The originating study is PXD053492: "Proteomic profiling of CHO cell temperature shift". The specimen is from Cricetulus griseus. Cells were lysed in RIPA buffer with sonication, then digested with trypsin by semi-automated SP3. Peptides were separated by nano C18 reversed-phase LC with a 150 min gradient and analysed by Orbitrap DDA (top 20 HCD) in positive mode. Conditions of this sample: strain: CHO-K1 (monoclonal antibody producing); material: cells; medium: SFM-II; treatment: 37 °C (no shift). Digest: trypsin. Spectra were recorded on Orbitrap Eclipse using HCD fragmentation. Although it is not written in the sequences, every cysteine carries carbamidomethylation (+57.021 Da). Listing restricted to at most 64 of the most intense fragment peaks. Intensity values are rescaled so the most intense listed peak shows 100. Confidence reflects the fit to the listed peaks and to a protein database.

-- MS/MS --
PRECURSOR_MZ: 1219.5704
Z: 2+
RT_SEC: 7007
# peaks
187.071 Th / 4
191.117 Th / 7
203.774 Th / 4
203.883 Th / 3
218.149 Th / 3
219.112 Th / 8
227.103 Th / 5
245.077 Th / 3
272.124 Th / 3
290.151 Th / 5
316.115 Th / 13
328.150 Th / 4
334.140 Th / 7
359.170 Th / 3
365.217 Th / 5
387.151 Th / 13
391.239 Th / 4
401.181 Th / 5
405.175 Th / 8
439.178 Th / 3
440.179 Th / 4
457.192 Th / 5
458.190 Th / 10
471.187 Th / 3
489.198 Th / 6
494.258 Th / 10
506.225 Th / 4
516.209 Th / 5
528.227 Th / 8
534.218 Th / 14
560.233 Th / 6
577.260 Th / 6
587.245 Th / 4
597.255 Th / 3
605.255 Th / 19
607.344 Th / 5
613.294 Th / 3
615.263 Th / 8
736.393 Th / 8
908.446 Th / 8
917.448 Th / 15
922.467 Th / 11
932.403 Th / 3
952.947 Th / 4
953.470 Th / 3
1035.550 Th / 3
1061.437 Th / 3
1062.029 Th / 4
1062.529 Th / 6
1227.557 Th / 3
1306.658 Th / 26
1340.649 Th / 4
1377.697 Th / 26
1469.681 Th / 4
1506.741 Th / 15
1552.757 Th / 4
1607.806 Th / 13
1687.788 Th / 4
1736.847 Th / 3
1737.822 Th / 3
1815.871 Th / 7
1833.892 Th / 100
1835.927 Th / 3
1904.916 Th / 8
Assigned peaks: 1833.892 y16; 1306.658 y11; 1377.697 y12; 605.255 b6; 917.448 y16^2+; 1506.741 y13; 534.218 b5; 316.115 internal ADE; 387.151 internal ADEA; 1607.806 y14; 922.467 y7; 494.258 y4; 528.227 internal PETEA; 219.112 b2; 1904.916 y17; 615.263 internal PETEAS; 908.446 y16-H2O^2+; 736.393 y6; 405.175 b4; 1815.871 y16-H2O; 334.140 internal FAD; 191.117 a2; 577.260 a6; 290.151 b3; 457.192 internal PETE; 516.209 b5-H2O; 227.103 internal PE; 607.344 y5; 365.217 y3; 587.245 b6-H2O; 506.225 a5; 328.150 internal PET; 187.071 internal AD; 1736.847 y15; 218.149 y2; 932.403 b9; 1061.437 b10; 1035.550 y8; 613.294 internal PSLWE; 272.124 internal SPS; 245.077 internal DE
Sequence: AFADEAPETEASPSLWEIEFAK (confidence 99%)
Modified residues: none; Elemental formula: C111H160N24O38; Theoretical neutral mass: 2437.1325 Da; Precursor error: -2.6 ppm; Matched intensity: 81%; Bond coverage: 17 of 21; Protein match: Small ribosomal subunit protein mS31 (Mrps31, A0A061IIF5); Residues: 255-276; Protein's organism: Cricetulus griseus; Precursor neutral mass: 2437.126 Da